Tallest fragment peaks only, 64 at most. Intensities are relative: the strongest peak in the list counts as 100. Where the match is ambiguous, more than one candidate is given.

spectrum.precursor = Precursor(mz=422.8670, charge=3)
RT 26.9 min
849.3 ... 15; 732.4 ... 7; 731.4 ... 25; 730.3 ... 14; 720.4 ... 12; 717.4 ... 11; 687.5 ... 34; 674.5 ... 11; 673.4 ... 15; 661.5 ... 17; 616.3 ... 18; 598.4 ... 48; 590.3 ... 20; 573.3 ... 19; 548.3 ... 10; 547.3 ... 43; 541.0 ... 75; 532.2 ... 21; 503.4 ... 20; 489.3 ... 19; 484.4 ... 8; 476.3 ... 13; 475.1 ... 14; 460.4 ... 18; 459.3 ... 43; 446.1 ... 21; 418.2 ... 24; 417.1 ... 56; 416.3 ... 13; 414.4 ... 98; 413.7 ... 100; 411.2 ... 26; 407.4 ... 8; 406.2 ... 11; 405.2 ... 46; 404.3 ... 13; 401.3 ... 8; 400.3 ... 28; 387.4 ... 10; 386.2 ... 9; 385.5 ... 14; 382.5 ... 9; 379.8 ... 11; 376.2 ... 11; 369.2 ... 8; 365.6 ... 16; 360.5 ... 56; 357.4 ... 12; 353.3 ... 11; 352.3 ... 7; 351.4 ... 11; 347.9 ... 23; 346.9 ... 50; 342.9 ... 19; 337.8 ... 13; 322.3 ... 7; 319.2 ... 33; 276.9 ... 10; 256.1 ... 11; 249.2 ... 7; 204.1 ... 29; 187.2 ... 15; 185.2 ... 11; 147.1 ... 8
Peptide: ADKEEFEVN[+0.9840]GK (0.99)
PTMs: deamidation on N9
Formula: C54H83N13O22
Share of listed intensity explained: 27%
Backbone bonds with an ion: 8 of 10
Protein: Uncharacterized protein (SAMN02745229_04003, A0A1M6G0C2)
Residues: 247-257
Organism: Butyrivibrio fibrisolvens
Measured neutral mass: 1265.579 Da
Interpreted peaks: 147.1 -> y1+ | 187.2 -> b2+ or y2-NH3+ | 204.1 -> y2+ | 319.2 -> y3+ | 417.1 -> precursor-H2O+++ | 418.2 -> y4+ | 541.0 -> y9++ | 547.3 -> y5+ | 548.3 -> y5+ isotope | 573.3 -> b5+ | 598.4 -> y10++ | 720.4 -> b6+ | 849.3 -> b7+

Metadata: Cell pellets sonicated, proteins separated by SDS-PAGE with in-gel digestion, or S-Trap plus basic pH reversed-phase fractionation for pairwise pellets; supernatants enriched with StrataClean beads then gel. C18 nanoLC, CID data-dependent MS/MS on LTQ Orbitrap, Velos Pro or Elite. Recorded for this sample: medium: YCFA medium. Digestion protease: trypsin. Fragmentation = CID. Expect fragment mass errors of up to 0.5 m/z.